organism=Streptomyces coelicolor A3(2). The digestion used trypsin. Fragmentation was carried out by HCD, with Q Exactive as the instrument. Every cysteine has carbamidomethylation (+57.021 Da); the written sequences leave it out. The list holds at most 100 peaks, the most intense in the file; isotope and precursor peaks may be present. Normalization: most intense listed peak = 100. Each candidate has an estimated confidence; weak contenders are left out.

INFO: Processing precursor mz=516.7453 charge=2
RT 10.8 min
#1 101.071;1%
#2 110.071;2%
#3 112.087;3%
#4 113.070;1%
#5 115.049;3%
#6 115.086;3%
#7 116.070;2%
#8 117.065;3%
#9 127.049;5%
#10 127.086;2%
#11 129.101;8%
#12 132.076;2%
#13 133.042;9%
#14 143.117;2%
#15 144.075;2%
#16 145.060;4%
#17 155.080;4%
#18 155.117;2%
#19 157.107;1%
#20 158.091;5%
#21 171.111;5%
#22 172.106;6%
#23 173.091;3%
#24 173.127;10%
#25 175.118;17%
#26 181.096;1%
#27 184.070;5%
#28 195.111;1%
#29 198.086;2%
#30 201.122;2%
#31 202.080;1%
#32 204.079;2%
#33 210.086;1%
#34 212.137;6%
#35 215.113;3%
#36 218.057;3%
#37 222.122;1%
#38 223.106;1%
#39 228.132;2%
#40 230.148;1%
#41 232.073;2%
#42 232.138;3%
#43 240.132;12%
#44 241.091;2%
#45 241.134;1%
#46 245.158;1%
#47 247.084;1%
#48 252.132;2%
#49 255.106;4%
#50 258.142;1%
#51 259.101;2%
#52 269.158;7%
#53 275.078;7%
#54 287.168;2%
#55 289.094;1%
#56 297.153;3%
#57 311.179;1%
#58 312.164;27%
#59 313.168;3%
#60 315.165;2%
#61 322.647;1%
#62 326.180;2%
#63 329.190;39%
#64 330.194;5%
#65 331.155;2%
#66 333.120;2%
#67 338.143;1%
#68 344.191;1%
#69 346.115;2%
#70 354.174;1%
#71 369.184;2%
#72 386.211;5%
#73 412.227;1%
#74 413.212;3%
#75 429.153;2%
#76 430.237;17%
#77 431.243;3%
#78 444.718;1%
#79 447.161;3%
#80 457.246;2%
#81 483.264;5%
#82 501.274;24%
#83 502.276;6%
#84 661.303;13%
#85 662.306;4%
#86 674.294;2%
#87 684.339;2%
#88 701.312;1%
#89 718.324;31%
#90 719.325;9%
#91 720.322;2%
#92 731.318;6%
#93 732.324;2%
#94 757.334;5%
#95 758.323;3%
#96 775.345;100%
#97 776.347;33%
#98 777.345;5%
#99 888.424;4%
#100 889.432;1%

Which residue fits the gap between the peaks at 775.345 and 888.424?
The interval measures 113.079 and matches leucine or isoleucine (L/I), residue mass 113.084.

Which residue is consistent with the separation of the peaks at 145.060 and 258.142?
The observed gap, 113.082, agrees with the residue mass of leucine or isoleucine (L/I), 113.084.

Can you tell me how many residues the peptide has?
Length: 11 residues.

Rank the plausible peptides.
- GSIGGCATPGR (99%)

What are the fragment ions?
R-17 immonium (112.087), int. GG (115.049), a_2 (117.065), b_2-18 (127.049), int. PG-28 (127.086), C(cam) immonium (133.042), int. IG-28 (143.117), b_2 (145.060), int. PG (155.080), y_1-18 (157.107), y_1-17 (158.091), int. IG (171.111), int. AT (173.091), int. SI-28 (173.127), y_1 (175.118), int. SI (201.122), int. CA-28 (204.079), y_2-17 (215.113), int. GC (218.057), int. IGG (228.132), a_3 (230.148), int. CA (232.073), y_2 (232.138), b_3-18 (240.132), b_3-18 M+1 (241.134), b_3 (258.142), int. GGC (275.078), a_4 (287.168), int. GCA (289.094), b_4-18 (297.153), y_3-18 (311.179), y_3-17 (312.164), y_3-17 M+1 (313.168), b_4 (315.165), y_3 (329.190), y_3 M+1 (330.194), y_6^2 (331.155), int. CAT (333.120), int. GGCA (346.115), b_5-18 (354.174), y_4-18 (412.227), y_4-17 (413.212), y_4 (430.237), y_4 M+1 (431.243), y_9^2 (444.718), y_5-18 (483.264), y_5 (501.274), y_5 M+1 (502.276), y_6 (661.303), y_6 M+1 (662.306), y_7 (718.324), y_7 M+1 (719.325), y_8-18 (757.334), y_8-17 (758.323), y_8 (775.345), y_8 M+1 (776.347), y_8 M+2 (777.345), y_9 (888.424), y_9 M+1 (889.432)

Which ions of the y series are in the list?
y1, y2, y3, y4, y5, y6, y7, y8 and y9.